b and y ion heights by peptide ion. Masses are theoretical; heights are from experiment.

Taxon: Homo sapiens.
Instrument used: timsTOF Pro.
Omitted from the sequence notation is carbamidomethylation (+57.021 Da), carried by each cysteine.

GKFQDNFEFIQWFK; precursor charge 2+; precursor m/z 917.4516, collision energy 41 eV
294.181 85 y2
480.261 66 y3
576.278 100 b5
608.319 23 y4
690.321 44 b6
721.403 77 y5
868.472 43 y6
966.432 34 b8
997.514 41 y7
1113.500 41 b9
1144.583 18 y8
1226.584 43 b10
1354.643 20 b11
1373.652 36 y10
1501.711 46 y11

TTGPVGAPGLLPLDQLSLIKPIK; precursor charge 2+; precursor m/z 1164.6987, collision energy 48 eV
357.250 100 y3
513.267 19 b6
584.304 60 b7
598.429 19 y5
851.462 44 b10
964.546 44 b11

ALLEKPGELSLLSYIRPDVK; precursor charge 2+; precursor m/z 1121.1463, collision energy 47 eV
298.213 53 b3
427.255 100 b4
555.350 89 b5
614.362 64 y5
652.403 98 b6
709.424 11 b7
838.467 59 b8
951.551 33 b9
1203.710 15 y10
1686.943 43 y15

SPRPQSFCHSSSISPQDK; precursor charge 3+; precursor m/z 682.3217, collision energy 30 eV
480.721 62 b8^2
487.251 56 y4
549.251 57 b9^2
574.283 27 y5
592.767 86 b10^2
636.283 96 b11^2
653.337 57 b6
679.799 84 b12^2
687.367 37 y6
779.857 100 b14^2
852.886 52 y15^2
948.463 33 y9
1085.522 28 y10

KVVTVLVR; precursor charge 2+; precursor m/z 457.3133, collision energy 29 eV
387.271 69 y3
486.340 70 y4
587.388 43 y5
686.456 100 y6
785.524 30 y7

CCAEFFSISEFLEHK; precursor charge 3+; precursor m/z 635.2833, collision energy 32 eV
284.172 71 y2
321.069 14 b2
337.187 29 y5^2
392.106 41 b3
413.214 38 y3
445.224 57 y7^2
521.148 33 b4
526.298 23 y4
545.282 55 y9^2
668.217 100 b5
673.367 42 y5
802.409 16 y6
815.285 27 b6
889.441 74 y7
902.317 29 b7
1002.525 17 y8
1089.557 34 y9

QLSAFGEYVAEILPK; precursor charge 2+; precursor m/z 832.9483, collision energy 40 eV
242.150 40 b2
244.166 100 y2
329.182 100 b3
357.250 62 y3
400.219 52 b4
470.334 47 y4
547.287 18 b5
599.376 90 y5
604.309 34 b6
670.413 76 y6
733.352 34 b7
769.482 79 y7
896.415 42 b8
932.545 73 y8
995.483 9 b9
1061.588 34 y9
1066.520 32 b10
1118.609 40 y10
1265.678 41 y11
1308.647 25 b12
1336.715 40 y12
1423.747 8 y13

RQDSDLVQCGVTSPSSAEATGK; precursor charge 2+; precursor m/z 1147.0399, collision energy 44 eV
376.219 94 y4
400.194 54 b3
505.262 78 y5
602.253 67 b5
715.337 14 b6
750.363 67 y8
814.405 59 b7
847.416 52 y9
942.464 74 b8
1258.584 100 b11
1446.664 14 b13

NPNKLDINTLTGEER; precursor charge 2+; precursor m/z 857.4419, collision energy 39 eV
304.162 100 y2
326.146 55 b3
433.204 66 y3
454.241 55 b4
490.226 54 y4
567.325 46 b5
591.273 12 y5
682.352 89 b6
704.357 10 y6
795.436 20 b7
805.405 39 y7
919.448 33 y8
1032.532 35 y9
1147.559 22 y10
1260.643 25 y11
1388.738 26 y12

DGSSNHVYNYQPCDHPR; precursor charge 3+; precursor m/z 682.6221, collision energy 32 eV
272.172 17 y2
391.174 66 y6^2
409.231 40 y3
430.680 15 b8^2
455.203 3 y7^2
487.702 27 b9^2
524.258 33 y4
536.735 10 y8^2
569.233 25 b10^2
598.222 39 b6
633.263 38 b11^2
675.288 25 y10^2
681.789 4 b12^2
684.288 20 y5
697.290 25 b7
761.804 15 b13^2
781.341 100 y6
860.353 42 b8
893.889 24 y14^2
909.400 11 y7
974.396 22 b9
1137.460 17 b10
1265.518 13 b11

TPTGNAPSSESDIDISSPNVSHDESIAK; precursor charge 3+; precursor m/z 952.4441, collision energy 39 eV
542.257 56 b6
598.799 95 y11^2
642.315 100 y12^2
685.831 50 y13^2
726.342 45 b8
742.373 75 y14^2
886.427 53 y8
957.458 81 y18^2
1029.448 55 b11
1109.011 24 y21^2
1144.475 21 b12
1157.538 41 y22^2
1193.056 69 y23^2
1278.589 48 y25^2
1372.586 48 b14

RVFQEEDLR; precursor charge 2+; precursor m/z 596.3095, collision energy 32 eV
288.203 100 y2
403.230 52 y3
531.304 40 b4
660.346 63 b5
661.315 58 y5
789.374 19 y6
789.389 32 b6
904.416 43 b7
936.442 33 y7
1035.510 41 y8